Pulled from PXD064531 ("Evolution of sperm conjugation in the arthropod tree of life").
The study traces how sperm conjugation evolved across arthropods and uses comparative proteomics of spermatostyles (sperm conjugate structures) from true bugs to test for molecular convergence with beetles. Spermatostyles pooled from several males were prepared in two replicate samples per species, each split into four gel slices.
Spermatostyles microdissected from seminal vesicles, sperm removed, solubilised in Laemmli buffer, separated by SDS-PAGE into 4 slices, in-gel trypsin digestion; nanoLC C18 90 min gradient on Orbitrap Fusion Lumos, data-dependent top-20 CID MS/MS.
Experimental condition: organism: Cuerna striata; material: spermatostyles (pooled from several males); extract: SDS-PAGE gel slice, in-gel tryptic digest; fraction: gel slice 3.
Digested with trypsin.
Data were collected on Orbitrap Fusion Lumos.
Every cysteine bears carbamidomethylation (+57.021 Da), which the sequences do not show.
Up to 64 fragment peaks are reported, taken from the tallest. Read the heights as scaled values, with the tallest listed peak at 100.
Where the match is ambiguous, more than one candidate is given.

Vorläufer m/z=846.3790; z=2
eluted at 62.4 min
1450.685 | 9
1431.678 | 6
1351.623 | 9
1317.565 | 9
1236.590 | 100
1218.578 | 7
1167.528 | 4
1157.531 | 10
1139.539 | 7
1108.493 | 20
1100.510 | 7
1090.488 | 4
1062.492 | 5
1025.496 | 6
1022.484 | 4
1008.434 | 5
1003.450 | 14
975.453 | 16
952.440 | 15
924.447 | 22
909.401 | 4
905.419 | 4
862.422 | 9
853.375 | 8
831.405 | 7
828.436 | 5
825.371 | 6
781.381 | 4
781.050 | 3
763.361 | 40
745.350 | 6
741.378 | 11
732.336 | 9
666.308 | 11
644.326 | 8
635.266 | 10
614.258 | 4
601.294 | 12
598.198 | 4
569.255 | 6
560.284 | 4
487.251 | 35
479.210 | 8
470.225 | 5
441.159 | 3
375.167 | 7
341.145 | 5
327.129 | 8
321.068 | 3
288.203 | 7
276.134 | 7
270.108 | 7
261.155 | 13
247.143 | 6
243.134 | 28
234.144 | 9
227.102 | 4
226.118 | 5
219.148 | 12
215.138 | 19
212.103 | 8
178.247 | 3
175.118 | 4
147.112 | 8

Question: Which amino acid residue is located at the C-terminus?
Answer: K, that is, lysine.

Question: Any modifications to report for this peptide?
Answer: The answer is no.

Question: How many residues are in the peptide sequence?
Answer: Residue count: 15.

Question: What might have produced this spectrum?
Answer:
  VFQCGPGDVMNPENK (high)

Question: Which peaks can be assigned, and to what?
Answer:
* 147.112 = y1
* 212.103 = internal-GPG
* 219.148 = a2
* 247.143 = b2
* 261.155 = y2
* 270.108 = internal-PGD
* 327.129 = internal-GPGD
* 341.145 = internal-NPE
* 470.225 = y4-NH3
* 487.251 = y4
* 601.294 = y5
* 614.258 = internal-PGDVMN
* 732.336 = y6
* 831.405 = y7
* 1003.450 = y9
* 1100.510 = y10
* 1157.531 = y11
* 1317.565 = y12

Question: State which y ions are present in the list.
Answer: y1, y2, y4, y5, y6, y7, y9, y10, y11 and y12.